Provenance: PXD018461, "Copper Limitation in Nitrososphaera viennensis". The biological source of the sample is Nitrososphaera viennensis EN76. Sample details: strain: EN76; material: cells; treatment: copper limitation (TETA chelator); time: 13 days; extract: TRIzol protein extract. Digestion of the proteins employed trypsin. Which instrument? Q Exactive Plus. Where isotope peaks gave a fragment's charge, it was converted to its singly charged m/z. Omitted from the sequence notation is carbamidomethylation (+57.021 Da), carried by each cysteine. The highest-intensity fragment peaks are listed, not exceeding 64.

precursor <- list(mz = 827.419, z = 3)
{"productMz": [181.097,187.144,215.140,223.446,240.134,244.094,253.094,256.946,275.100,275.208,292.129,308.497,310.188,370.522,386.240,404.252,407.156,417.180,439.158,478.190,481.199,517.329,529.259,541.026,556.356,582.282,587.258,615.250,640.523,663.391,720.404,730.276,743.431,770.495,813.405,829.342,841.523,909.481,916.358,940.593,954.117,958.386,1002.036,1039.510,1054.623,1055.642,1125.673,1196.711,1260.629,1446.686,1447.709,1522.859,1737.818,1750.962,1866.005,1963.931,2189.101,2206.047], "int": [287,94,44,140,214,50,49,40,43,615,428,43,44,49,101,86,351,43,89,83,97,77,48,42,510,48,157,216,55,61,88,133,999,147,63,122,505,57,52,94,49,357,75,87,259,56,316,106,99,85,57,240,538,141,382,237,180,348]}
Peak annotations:
- 244.094: internal QD
- 253.094: internal HD
- 275.100: b2-NH3
- 275.208: y2
- 292.129: b2
- 386.240: y3-H2O
- 404.252: y3
- 407.156: b3
- 439.158: internal DAHD
- 478.190: b4
- 517.329: y4
- 587.258: a5
- 615.250: b5
- 730.276: b6
- 743.431: y6
- 829.342: b7
- 958.386: b8
- 1002.036: y17++
- 1522.859: y13
- 1737.818: b15
- 1750.962: y15
- 1866.005: y16
- 1963.931: b17
- 2189.101: y19
- 2206.047: b19
First choice: YQDAHDVEPALNRIDPEIEKK (99%)
Elemental formula: C108H170N30O37; Calculated monoisotopic mass: 2479.2343 Da; Cleavages seen: 11 of 20; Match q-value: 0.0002; From protein: Methylmalonyl-CoA mutase, large subunit (mut, A0A060HUM7); Position in protein: 447-467; Measured neutral mass: 2479.235 Da